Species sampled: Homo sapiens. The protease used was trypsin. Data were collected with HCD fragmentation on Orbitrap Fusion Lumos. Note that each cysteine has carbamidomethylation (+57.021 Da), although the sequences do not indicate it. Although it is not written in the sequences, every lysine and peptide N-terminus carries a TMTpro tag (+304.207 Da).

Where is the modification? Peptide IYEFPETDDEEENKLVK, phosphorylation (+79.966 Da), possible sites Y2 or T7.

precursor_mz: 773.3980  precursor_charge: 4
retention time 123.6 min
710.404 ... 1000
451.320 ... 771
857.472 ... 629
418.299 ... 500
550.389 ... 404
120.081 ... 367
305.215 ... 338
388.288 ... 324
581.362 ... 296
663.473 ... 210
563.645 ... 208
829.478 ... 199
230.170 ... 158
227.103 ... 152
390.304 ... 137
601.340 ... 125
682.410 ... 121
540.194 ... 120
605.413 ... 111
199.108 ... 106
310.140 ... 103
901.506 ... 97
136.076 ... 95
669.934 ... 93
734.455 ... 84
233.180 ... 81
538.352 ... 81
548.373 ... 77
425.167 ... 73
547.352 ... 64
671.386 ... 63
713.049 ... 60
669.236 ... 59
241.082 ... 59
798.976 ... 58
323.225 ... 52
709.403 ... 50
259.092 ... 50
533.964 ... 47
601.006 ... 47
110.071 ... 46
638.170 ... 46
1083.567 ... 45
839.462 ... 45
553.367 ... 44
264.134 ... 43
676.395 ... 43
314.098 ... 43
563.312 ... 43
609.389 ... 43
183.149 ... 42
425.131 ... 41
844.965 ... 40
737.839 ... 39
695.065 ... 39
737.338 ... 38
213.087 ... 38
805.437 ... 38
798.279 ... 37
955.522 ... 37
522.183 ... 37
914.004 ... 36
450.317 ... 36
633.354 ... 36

Ion evidence (b2 at 581.362, b3 at 710.404 and b4 at 857.472) fits T7, not Y2. The peptide is IYEFPET[Phospho]DDEEENKLVK; the site is T7.

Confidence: very strong
Peaks accounted for:
mz,ion
451.320,y1
550.389,y2
663.473,y3
605.413,y5++
669.934,y6++
734.455,y7++
798.976,y8++
914.004,y10++
418.299,b1
581.362,b2
710.404,b3
857.472,b4
1083.567,b6
955.522,y11-H3PO4++
839.462,b4-H2O
390.304,a1
553.367,a2
682.410,a3
829.478,a4
199.108,internal PE-CO
227.103,internal PE
241.082,internal EE-H2O
259.092,internal EE
547.352,internal NK
638.170,internal PET[Phospho]DD
676.395,internal ENK
805.437,internal EENK
120.081,F immonium
136.076,Y immonium
305.215,cleaved tag